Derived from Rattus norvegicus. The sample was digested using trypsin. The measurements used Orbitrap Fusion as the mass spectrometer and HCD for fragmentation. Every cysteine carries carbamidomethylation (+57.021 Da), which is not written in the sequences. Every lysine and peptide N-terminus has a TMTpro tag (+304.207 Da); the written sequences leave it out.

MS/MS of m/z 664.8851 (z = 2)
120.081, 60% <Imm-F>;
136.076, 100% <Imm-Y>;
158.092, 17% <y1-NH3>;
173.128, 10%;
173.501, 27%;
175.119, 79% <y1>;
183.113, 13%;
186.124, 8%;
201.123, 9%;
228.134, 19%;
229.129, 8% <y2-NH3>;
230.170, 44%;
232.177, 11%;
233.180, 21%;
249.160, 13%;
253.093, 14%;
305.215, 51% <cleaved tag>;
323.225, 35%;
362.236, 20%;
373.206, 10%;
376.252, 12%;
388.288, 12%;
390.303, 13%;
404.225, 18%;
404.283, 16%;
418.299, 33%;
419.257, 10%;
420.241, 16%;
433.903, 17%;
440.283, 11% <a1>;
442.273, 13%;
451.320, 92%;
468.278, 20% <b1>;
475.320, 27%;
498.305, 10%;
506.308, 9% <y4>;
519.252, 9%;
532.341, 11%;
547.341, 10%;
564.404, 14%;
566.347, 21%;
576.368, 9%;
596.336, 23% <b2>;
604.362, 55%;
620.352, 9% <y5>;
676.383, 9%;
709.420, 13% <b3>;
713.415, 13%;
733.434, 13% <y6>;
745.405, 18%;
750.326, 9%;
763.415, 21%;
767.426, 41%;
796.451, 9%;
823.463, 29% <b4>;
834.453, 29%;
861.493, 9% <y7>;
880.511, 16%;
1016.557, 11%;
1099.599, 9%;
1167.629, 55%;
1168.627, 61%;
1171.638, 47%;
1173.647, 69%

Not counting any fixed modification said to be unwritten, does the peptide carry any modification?
No, nothing to report.

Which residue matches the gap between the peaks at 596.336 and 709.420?
The residue matching the gap of 113.084 is leucine or isoleucine (L/I), residue mass 113.084.

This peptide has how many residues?
Peptide length = 8 residues.

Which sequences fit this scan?
1. YQLNLFAR | 99%

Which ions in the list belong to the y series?
y1, y4, y5, y6 and y7.

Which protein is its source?
Inositol 1,4,5-trisphosphate-gated calcium channel ITPR1 (Itpr1, P29994), residues 735 to 742 (shared; other genes: 1).